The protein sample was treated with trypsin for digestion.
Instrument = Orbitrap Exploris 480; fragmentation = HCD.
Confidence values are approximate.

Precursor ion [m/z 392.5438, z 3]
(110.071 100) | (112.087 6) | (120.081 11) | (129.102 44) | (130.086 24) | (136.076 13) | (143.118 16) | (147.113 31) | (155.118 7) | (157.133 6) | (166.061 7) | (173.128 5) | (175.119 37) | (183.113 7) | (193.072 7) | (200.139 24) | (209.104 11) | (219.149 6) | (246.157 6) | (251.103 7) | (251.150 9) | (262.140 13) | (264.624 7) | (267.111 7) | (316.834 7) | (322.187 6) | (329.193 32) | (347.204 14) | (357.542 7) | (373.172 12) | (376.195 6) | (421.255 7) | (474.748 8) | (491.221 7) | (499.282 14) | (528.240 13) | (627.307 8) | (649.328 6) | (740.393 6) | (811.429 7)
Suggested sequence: NLHALVHEDK
Posterior probability: 99%
Mods: none | Monoisotopic mass: 1174.6095 Da | Precursor mass error: +0.1 ppm | Explained intensity: 60% | Precursor neutral mass: 1174.610 Da | Order not shown by the fragments: N1-L2, H7-E8
Fragment matches:
(110.071 100) "imm H" | (112.087 6) "?" | (120.081 11) "?" | (129.102 44) "y1-H2O" | (130.086 24) "y1-NH3" | (136.076 13) "?" | (143.118 16) "?" | (147.113 31) "y1" | (155.118 7) "?" | (157.133 6) "?" | (166.061 7) "?" | (173.128 5) "?" | (175.119 37) "?" | (183.113 7) "?" | (193.072 7) "?" | (200.139 24) "a2" | (209.104 11) "int. HA" | (219.149 6) "?" | (246.157 6) "?" | (251.103 7) "?" | (251.150 9) "int. LH" | (262.140 13) "y2" | (264.624 7) "y4++" | (267.111 7) "int. HE" | (316.834 7) "y8+++" | (322.187 6) "int. LHA" | (329.193 32) "?" | (347.204 14) "?" | (357.542 7) "?" | (373.172 12) "y3-H2O" | (376.195 6) "?" | (421.255 7) "int. HALV" | (474.748 8) "y8++" | (491.221 7) "?" | (499.282 14) "?" | (528.240 13) "y4" | (627.307 8) "y5" | (649.328 6) "?" | (740.393 6) "y6" | (811.429 7) "y7"